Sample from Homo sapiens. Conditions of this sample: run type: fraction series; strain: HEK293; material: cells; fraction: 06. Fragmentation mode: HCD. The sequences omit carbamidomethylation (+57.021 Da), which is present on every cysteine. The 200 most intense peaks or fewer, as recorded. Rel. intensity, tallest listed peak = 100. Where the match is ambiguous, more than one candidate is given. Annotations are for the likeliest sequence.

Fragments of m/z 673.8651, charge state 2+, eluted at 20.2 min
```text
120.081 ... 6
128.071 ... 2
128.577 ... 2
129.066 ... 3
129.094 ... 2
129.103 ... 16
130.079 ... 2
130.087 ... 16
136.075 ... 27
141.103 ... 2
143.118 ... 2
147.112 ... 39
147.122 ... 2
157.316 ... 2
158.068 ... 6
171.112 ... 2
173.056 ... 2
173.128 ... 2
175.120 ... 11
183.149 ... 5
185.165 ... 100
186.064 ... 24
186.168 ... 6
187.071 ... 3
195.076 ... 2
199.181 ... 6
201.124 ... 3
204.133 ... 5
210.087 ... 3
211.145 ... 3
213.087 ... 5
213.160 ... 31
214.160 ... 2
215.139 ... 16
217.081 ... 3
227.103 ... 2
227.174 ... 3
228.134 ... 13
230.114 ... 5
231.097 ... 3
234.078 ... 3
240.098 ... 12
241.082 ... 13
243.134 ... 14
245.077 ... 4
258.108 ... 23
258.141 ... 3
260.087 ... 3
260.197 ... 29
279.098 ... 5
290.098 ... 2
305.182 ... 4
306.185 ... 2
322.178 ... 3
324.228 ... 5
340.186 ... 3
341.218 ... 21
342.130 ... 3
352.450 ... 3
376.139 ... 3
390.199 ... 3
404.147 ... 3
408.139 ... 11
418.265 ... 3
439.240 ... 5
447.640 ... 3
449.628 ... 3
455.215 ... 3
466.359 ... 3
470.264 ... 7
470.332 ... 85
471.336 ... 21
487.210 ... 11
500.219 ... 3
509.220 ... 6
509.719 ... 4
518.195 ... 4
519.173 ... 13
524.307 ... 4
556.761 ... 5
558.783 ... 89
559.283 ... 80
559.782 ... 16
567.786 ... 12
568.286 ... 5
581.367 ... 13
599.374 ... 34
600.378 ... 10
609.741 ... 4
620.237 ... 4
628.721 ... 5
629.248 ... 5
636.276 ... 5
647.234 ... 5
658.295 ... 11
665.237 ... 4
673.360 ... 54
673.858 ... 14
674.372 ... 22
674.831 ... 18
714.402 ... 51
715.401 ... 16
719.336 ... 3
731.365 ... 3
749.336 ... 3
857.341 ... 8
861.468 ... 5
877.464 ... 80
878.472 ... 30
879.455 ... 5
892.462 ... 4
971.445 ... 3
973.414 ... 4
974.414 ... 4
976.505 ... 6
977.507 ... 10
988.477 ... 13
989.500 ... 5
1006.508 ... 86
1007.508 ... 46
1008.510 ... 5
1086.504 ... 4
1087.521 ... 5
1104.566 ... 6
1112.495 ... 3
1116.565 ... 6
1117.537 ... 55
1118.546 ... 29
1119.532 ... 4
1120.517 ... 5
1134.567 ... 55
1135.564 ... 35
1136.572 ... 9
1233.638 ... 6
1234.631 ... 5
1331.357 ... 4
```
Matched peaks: 147.112: y1 | 260.197: y2 | 470.332: y4 | 599.374: y5 | 714.402: y6 | 877.464: y7 | 439.240: y7++ | 1006.508: y8 | 1134.567: y9 | 567.786: y9++ | 1233.638: y10 | 213.160: b2 | 341.218: b3 | 470.264: b4 | 1087.521: b9 | 129.103: y1-H2O | 130.087: y1-NH3 | 581.367: y5-H2O | 1116.565: y9-H2O | 1117.537: y9-NH3 | 558.783: y9-H2O++ | 185.165: a2 | 673.858: p++ | 183.149: internal PI-CO | 199.181: internal IL-CO | 211.145: internal PI | 217.081: internal DE-CO | 227.103: internal EP | 227.174: internal IL | 228.134: internal VQ | 230.114: internal QE-CO | 240.098: internal QE-H2O | 245.077: internal DE | 258.108: internal QE | 279.098: internal YD | 322.178: internal EPI-H2O | 324.228: internal PIL | 340.186: internal EPI | 342.130: internal DEP | 408.139: internal EYD | 455.215: internal DEPI | 136.075: immonium Y | 186.168: a2 iso1 | 471.336: y4 iso1 | 559.283: y9-H2O++ iso1 | 559.782: y9-H2O++ iso2 | 568.286: y9++ iso1 | 600.378: y5 iso1 | 715.401: y6 iso1 | 878.472: y7 iso1 | 1007.508: y8 iso1 | 1008.510: y8 iso2 | 1118.546: y9-NH3 iso1 | 1135.564: y9 iso1 | 1136.572: y9 iso2 | 1234.631: y10 iso1
Proposed sequence: LVQEYDEPILK
Estimated confidence: 99%
Lower-ranked matches: n/a
Modified residues: none; Formula: C62H99N13O20; Calculated mass: 1345.7129 Da; Mass error: +2.0 ppm; Intensity explained: 74%; From protein: Nucleosome assembly protein 1-like 4 (NAP1L4, Q99733); Protein's organism: Homo sapiens; Precursor neutral mass: 1345.716 Da; Residues whose order the peaks leave open: P8-I9